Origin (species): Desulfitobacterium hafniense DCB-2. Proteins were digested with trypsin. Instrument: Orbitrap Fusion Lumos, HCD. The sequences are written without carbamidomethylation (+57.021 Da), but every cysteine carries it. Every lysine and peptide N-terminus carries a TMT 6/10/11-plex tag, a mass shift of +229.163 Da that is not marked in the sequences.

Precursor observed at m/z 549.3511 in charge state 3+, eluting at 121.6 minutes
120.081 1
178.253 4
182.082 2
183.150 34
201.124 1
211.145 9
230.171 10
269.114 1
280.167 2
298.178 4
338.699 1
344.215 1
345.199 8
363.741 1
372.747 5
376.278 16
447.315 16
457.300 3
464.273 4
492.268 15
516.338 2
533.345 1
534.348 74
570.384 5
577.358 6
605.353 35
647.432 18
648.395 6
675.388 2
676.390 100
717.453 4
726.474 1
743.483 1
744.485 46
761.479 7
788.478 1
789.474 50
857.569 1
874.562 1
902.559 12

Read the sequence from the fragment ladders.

The precursor m/z of 549.3511 at charge 3+ translates to a neutral mass of 1645.031 Da.

Reading from the C-terminal end, the y series starts at water plus a proton (19.018):
y1 376.278: +357.260 = K(+229.16)
y2 447.315: +71.037 = A
y3 534.348: +87.033 = S
y4 647.432: +113.084 = L/I
y5 744.485: +97.053 = P
y6 857.569: +113.084 = L/I
Step from the last y ion to MH+: 788.47 = a gap, left open

b series read N-terminus first; origin at a proton (1.007):
b1 345.199: +344.192 = D with the terminal +229.16
b2 492.268: +147.069 = F
b3 605.353: +113.085 = L/I
b4 676.390: +71.037 = A
b5 789.474: +113.084 = L/I
b6 902.559: +113.085 = L/I

Peptide: DFLAILPISAK | calculated mass: 1645.022 Da. These steps cannot tell L from I.

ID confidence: near certain
Peak annotations:
b4 676.390
y3 534.348
b5 789.474
y5 744.485
b3 605.353
int LP-CO 183.150
y4 647.432
y2 447.315
y1 376.278
b2 492.268
b6 902.559
tag ion 230.171
int LP 211.145
b1 345.199
a5 761.479
a4 648.395
a3 577.358
y5++ 372.747
a2 464.273
int PIS 298.178
int PIS-H2O 280.167
y3-H2O 516.338
a6 874.562
y5-H2O 726.474
y5-H2O++ 363.741
y6 857.569
imm F 120.081
int IS 201.124